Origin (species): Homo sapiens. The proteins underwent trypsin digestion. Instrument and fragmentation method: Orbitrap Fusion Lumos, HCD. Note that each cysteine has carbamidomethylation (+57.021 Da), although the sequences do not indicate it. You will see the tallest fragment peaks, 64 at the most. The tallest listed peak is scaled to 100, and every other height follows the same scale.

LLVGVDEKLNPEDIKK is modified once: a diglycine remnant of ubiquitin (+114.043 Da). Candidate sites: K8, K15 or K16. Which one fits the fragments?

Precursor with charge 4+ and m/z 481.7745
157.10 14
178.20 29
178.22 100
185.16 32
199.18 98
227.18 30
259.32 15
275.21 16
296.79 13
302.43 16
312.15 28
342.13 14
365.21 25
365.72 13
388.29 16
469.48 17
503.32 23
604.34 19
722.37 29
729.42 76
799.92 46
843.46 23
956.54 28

The modification must be on K8, not on K15, to fit y6(2+) at 365.21, y6 at 729.42 and y8 at 956.54. A fit to y6(2+) at 365.21, y6 at 729.42 and y8 at 956.54 is obtained with K8 and not with K16. The modification lies on K8, hence LLVGVDEK(gg)LNPEDIKK.

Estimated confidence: 99%
Ion assignments: {"a2": 199.18, "y6": 729.42, "y13(2+)": 799.92, "b2": 227.18, "y8": 956.54, "y6(2+)": 365.21, "y7": 843.46, "y4": 503.32, "y15(3+)": 604.34, "y3": 388.29, "y2": 275.21, "PED internal": 342.13, "VG internal": 157.10}